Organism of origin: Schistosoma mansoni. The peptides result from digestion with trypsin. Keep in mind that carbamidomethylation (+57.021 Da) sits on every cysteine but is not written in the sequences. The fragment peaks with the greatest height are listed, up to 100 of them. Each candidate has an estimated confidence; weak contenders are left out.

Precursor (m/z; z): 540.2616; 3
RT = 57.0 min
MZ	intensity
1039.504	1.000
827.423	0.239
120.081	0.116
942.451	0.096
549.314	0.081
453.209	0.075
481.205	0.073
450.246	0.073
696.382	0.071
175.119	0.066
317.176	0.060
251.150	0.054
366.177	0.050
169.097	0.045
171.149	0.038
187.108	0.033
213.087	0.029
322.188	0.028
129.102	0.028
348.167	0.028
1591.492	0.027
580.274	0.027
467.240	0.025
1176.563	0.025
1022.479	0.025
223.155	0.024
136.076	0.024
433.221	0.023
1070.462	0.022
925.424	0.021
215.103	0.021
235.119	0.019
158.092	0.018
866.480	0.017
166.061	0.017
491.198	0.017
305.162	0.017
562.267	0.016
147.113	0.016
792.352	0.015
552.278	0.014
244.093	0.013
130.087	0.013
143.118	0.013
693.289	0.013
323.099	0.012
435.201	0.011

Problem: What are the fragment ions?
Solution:
y1 175.12
y2 322.19
y3 450.25
y4 549.31
y5 696.38
y6 827.42
y7 942.45
y8 1039.50
y9 1176.56
b2 215.10
b5 580.27
b7 792.35
b9 1070.46
y1-NH3 158.09
y2-NH3 305.16
y3-NH3 433.22
y7-NH3 925.42
y8-NH3 1022.48
b5-H2O 562.27
a2 187.11
a5 552.28
int PD 213.09
int LH-CO 223.16
int HP 235.12
int LH 251.15
int DLH 366.18
int DDLH 481.21
int PDMF 491.20
imm(F) 120.08

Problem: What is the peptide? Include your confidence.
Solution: VDDLHPDMFVQFR [very high, 99%]

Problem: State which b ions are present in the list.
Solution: b2, b5, b7 and b9.

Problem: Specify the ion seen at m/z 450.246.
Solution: The peak at m/z 450.246 is the ion y3, which here means the last 3 residues (QFR), charge 1+.

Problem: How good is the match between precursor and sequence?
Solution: Theoretical m/z 540.2609; mass error +1.2 ppm.

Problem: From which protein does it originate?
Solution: Titin (A0A5K4F423), residues 3480 to 3492.